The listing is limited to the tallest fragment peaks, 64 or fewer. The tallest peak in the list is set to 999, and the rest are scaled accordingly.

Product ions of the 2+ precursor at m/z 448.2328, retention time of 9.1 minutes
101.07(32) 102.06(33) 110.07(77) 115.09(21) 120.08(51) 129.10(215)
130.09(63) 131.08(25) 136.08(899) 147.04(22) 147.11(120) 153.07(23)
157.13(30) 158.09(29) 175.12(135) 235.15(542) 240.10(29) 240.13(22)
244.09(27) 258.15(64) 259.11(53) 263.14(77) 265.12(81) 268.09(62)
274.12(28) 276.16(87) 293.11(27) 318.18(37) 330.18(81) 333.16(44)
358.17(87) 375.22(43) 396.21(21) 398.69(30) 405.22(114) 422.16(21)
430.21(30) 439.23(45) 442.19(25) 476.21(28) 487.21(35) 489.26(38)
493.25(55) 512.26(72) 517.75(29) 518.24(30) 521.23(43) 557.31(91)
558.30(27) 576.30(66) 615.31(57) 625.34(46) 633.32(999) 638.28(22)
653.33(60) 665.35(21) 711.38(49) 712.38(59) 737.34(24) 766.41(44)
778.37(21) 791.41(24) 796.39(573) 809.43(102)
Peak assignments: 102.06 [immonium E]; 129.10 [y1-H2O]; 130.09 [y1-NH3]; 136.08 [immonium Y]; 147.11 [y1]; 235.15 [a2]; 258.15 [y2-H2O]; 259.11 [internal GSN]; 263.14 [b2]; 276.16 [y2]; 358.17 [internal GSNV]; 375.22 [y3]; 398.69 [y7^2]; 439.23 [precursor-H2O^2]; 489.26 [y4]; 493.25 [a5]; 521.23 [b5]; 558.30 [y5-H2O]; 576.30 [y5]; 615.31 [y6-H2O]; 633.32 [y6]; 778.37 [y7-H2O]; 796.39 [y7]
Peptide call: VYGSNVEK - 99%
PTMs: none; Chemical formula: C39H62N10O14; Mass error: +7.1 ppm; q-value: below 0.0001; From protein: Replication protein A (rpa, Q6LYF9); Protein's organism: Methanococcus maripaludis; Measured neutral mass: 894.451 Da; Order not fixed by the main ion series: none
Further peaks fit a co-eluting peptide: YEQDPSLGHGNK (3+), giving 293.11 [b2]; 318.18 [y3]; 512.26 [y5]; 625.34 [y6]; 712.38 [y7]; 809.43 [y8]

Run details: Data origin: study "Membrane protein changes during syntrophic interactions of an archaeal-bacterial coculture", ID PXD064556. Organisms in this study: Nitratidesulfovibrio vulgaris str. Hildenborough and Methanococcus maripaludis S2. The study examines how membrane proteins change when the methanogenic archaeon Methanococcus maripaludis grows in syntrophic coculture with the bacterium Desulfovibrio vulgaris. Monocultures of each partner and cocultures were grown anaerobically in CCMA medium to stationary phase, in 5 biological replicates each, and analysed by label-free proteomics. Protein cleavage by trypsin. Acquired on Orbitrap Exploris 480 with HCD.